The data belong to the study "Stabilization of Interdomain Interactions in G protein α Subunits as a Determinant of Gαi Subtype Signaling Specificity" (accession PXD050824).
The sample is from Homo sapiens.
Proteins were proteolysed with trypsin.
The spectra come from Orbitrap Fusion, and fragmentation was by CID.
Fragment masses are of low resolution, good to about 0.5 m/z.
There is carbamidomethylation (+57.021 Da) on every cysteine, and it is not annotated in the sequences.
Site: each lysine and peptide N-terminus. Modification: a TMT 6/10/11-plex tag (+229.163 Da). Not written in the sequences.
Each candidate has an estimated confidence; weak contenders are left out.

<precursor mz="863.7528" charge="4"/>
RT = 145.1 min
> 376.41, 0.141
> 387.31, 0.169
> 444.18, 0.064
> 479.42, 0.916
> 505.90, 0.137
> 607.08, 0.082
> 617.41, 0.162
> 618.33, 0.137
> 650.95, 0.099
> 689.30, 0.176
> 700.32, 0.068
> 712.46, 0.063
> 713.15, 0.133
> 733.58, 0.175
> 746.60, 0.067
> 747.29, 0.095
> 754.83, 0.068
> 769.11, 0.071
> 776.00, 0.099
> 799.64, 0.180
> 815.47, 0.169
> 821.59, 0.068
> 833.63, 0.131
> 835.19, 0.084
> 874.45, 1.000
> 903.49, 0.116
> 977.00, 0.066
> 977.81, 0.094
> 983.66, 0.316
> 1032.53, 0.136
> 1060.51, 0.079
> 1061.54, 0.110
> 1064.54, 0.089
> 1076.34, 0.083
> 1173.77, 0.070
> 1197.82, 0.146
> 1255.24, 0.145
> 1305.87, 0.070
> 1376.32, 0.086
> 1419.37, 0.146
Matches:
  KEGLAPPSPSLVSDLLSELNISEIQK | 0.90
Formula: C146[13C]12H266N33[15N]3O48
Calculated monoisotopic mass: 3450.9794 Da
Precursor mass error: +0.8 ppm
Species: Homo sapiens
Measured neutral mass: 3450.982 Da
Order not fixed by the main ion series: K1-G3, P6-L16, S17-E18, N20-I21, I24-Q25
Peak annotations:
376.41 → y1
387.31 → b3++
444.18 → b4++
479.42 → b5++
617.41 → y3
746.60 → y4
815.47 → y5-H2O
833.63 → y5
1032.53 → b16++
1060.51 → y7
1173.77 → y8